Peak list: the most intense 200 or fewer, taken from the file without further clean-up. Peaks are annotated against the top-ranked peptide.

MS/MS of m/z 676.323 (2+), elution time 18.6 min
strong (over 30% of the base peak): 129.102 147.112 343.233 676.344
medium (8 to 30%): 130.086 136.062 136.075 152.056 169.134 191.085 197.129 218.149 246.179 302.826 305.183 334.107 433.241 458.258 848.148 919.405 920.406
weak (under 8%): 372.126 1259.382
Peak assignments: 147.112 is y1+; 129.102 is y1-H2O+; 433.241 is y5+; 130.086 is y1-NH3+; 218.149 is y2+; 919.405 is b7+; 920.406 is b7+ 13C; 136.075 is imm Y; 305.183 is y3+
Candidate: YREFHADAGSAK
Match confidence: probable
Modified residues: none
Chemical formula: C59H86N18O19
Theoretical neutral mass: 1350.6317 Da
Cleavages seen: 4 of 11
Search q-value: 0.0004
Protein match: Protease HtpX (htpX, B4ETJ0)
Protein's organism: Proteus mirabilis
Measured neutral mass: 1350.631 Da
Order not fixed by the main ion series: Y1-D7, A8-G9

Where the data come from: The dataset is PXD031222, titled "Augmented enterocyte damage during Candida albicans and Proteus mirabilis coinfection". The study's record names Candida albicans and Proteus mirabilis HI4320. Sample details: strain: HI4320; medium: KBM cell culture medium; treatment: none (unconditioned medium); time: 5 h. The proteins had been digested by trypsin. The instrument in this experiment was Q Exactive HF.